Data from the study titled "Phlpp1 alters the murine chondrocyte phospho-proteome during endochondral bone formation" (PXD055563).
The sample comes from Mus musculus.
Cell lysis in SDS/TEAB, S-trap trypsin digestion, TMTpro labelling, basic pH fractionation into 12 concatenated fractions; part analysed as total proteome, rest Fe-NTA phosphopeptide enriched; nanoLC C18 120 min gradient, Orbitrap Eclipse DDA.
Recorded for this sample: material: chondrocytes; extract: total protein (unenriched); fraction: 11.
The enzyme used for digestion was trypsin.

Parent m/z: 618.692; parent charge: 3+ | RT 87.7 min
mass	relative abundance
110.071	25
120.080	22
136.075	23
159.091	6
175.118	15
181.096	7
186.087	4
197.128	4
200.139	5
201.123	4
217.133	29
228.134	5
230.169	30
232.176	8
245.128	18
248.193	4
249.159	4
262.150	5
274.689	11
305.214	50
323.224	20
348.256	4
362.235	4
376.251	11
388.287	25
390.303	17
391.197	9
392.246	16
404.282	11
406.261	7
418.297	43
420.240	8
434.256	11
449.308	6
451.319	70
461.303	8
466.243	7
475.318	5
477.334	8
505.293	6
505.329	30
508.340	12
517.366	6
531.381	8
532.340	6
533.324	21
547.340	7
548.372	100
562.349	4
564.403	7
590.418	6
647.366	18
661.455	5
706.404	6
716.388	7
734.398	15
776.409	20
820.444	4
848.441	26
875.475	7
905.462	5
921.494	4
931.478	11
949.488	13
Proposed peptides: {"(+304.21)-IDNSNTPFLPK(+304.21)": "confident"}
Modifications: a TMTpro tag on the N-terminus and a TMTpro tag on K11 | Chemical formula: C72[13C]14H138N16[15N]4O24 | Calculated mass: 1853.0544 Da | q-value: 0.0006 | Protein match: Exosome complex component 10 (Exosc10, P56960) | Residues whose order the peaks leave open: P7-F8
Peak assignments: immonium F (120.080), internal PF-CO (217.133), internal PF (245.128), y(2)++ (274.689), tag ion (305.214), a(1) (390.303), b(1) (418.297), y(1) (451.319), a(2) (505.329), b(2) (533.324), y(2) (548.372), b(3) (647.366), y(3) (661.455), a(4) (706.404), b(4)-H2O (716.388), b(4) (734.398), a(5) (820.444), b(5) (848.441), a(6) (921.494), b(6)-H2O (931.478), b(6) (949.488)